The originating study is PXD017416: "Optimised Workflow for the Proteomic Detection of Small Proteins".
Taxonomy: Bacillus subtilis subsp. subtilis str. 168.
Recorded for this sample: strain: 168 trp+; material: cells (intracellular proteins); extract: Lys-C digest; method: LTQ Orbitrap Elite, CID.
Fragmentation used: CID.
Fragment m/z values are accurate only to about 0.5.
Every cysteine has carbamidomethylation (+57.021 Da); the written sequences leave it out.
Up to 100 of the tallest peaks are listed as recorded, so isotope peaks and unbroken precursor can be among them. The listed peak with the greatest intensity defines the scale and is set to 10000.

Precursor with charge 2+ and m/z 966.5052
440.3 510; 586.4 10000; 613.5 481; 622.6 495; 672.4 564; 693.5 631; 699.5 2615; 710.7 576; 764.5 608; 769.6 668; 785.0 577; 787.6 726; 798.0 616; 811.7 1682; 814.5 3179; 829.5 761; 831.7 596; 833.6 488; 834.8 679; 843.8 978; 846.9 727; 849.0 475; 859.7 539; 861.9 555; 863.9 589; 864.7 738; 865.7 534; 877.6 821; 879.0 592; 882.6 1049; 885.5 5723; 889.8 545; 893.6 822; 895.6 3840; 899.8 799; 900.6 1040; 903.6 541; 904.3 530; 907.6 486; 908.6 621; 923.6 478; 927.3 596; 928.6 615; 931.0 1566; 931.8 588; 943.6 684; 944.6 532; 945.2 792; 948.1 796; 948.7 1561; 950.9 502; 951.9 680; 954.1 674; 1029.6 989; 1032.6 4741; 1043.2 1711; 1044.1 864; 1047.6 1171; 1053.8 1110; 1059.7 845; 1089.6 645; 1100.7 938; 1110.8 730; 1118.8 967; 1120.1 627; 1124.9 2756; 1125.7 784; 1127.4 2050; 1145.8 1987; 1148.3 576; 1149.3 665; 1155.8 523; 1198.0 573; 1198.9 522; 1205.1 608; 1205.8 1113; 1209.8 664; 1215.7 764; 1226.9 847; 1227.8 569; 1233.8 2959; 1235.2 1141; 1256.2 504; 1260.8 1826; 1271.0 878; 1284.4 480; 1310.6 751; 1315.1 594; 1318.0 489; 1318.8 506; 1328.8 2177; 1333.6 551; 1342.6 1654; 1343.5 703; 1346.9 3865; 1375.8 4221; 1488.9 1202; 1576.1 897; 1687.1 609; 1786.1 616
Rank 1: IGVSSIDDLFADIPENVK (0.99)
Modified residues: none
Chemical formula: C86H138N20O30
Theoretical neutral mass: 1930.9888 Da
Explained intensity: 48%
Cleavages seen: 11 of 17
Cleavage: one end was not made by the enzyme
Order not fixed by the main ion series: I1-S4, P14-V17
Fragment ions: y5 = 586.4, b7 = 672.4, y6 = 699.5, b8-H2O = 769.6, b8 = 787.6, y7 = 814.5, b9-H2O = 882.6, y8 = 885.5, b9 = 900.6, b10-H2O = 1029.6, y9 = 1032.6, b10 = 1047.6, b11-H2O = 1100.7, b11 = 1118.8, y10 = 1145.8, b12-H2O = 1215.7, b12 = 1233.8, y11 = 1260.8, a13 = 1318.8, b13-H2O = 1328.8, b13 = 1346.9, y12 = 1375.8, y13 = 1488.9, y14 = 1576.1, b17 = 1786.1